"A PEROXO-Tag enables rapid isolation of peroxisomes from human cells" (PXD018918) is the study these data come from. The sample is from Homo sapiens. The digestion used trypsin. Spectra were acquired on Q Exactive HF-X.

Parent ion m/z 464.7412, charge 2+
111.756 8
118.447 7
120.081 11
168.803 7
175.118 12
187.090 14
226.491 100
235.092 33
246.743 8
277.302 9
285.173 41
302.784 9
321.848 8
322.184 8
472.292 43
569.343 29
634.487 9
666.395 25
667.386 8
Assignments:
y1+ +R 175.12
y4+ +PSI 472.29
y5+ +P 569.34
y5++ 285.17
y6+ +P 666.40
a2+ 235.09
Match: C(+45.99)LPPPSIR
Confidence in the match: 0.98
PTMs: methylthio (MMTS) blocking on C1
Molecular formula: C40H69N11O10S2
Monoisotopic mass: 927.4670 Da
Mass error: +0.9 ppm
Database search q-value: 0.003
From protein: Serine palmitoyltransferase 1 (SPTLC1, O15269)
Residues: 438-445
Species: Homo sapiens